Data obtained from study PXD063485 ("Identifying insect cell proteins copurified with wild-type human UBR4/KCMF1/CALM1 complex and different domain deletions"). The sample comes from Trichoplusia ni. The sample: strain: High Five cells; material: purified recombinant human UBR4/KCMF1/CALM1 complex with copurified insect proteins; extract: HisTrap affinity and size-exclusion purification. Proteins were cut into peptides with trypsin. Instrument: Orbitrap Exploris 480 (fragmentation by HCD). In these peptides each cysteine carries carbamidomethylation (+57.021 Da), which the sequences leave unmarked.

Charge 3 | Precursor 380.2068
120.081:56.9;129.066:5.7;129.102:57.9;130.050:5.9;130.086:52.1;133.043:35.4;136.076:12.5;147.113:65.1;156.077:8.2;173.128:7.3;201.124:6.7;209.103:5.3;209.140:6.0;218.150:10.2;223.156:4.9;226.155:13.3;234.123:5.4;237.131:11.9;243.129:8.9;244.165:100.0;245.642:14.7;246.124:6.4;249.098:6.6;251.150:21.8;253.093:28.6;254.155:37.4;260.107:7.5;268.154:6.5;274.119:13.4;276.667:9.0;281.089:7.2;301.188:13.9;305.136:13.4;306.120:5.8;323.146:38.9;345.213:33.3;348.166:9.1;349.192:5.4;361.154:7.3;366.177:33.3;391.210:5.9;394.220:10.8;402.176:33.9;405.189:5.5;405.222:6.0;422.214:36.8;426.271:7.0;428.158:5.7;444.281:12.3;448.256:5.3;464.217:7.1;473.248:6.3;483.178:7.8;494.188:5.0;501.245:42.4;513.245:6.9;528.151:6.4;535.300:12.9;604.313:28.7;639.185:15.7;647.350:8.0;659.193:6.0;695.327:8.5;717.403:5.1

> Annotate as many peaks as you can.
y1	147.11
y2	244.17
y3	345.21
y4	444.28
y5	604.31
y6	717.40
b3	323.15
b4	422.21
b5	535.30
b5²⁺	268.15
b6	695.33
b6²⁺	348.17
y1-H2O	129.10
y1-NH3	130.09
y2-H2O	226.16
y4-H2O	426.27
b3-H2O	305.14
b3-NH3	306.12
b4-NH3	405.19
a4	394.22
internal VT-CO	173.13
internal VT	201.12
internal CV	260.11
internal IC	274.12
internal CVT	361.15
imm C(cam)	133.04

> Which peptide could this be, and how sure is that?
GQHVICVTPK
Match probability: 99%
Not ruled out: none

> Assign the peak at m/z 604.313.
m/z 604.313 represents y5, namely the last 5 residues (CVTPK), charge 1+.